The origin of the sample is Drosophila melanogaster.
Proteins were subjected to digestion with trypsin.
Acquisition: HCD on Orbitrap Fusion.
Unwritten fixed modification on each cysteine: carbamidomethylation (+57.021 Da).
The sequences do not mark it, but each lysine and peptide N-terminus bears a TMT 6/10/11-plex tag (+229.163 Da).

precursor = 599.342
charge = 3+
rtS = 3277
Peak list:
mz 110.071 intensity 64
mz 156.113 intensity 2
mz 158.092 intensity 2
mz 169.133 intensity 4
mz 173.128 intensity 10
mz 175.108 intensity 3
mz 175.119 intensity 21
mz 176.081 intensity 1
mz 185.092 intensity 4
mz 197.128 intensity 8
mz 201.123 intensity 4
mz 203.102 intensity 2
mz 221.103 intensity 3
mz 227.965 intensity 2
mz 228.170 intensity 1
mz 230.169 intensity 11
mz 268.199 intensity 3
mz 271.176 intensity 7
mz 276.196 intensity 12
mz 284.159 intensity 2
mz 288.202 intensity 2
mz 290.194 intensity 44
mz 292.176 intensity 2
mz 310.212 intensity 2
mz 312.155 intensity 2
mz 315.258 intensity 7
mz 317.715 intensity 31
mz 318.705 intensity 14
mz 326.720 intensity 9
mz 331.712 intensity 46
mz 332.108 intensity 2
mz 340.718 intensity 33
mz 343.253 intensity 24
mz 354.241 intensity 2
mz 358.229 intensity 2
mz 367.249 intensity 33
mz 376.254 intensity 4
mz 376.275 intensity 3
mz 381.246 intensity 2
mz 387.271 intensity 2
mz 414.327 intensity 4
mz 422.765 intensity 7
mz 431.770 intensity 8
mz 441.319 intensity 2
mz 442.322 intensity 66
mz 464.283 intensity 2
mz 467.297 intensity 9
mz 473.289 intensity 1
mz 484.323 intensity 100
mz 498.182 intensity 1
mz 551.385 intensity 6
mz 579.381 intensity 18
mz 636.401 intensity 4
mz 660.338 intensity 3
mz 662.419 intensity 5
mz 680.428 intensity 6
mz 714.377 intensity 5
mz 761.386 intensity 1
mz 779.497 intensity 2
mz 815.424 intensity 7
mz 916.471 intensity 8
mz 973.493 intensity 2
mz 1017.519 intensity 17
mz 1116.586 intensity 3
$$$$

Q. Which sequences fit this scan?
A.
1. IVHTVTTTDDPVIR - 99%

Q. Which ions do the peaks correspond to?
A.
484.323 y4
442.322 b2
110.071 H immonium
331.712 b4-H2O++
290.194 b3++
340.718 b4++
343.253 b1
175.119 y1
579.381 b3
1017.519 y9
230.169 whole tag
173.128 int(TV-CO)
467.297 y4-NH3
197.128 int(PV)
916.471 y8
431.770 b6-H2O++
315.258 a1
815.424 y7
271.176 y2-NH3
551.385 a3
680.428 b4
714.377 y6
662.419 b4-H2O
169.133 int(PV-CO)
185.092 int(TT-H2O)
414.327 a2
201.123 int(TV)
1116.586 y10
175.108 int(TT-CO)
332.108 int(TDD)
158.092 y1-NH3
288.202 y2
203.102 int(TT)
381.246 b5-H2O++
779.497 b5
310.212 int(PVI)
387.271 y3
312.155 int(DPV)

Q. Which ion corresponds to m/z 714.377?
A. m/z 714.377, ion y6, the last 6 residues (DDPVIR), charge 1+.

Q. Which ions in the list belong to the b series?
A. b1, b2, b3, b4 and b5.

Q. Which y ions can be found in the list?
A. y1, y2, y3, y4, y6, y7, y8, y9 and y10.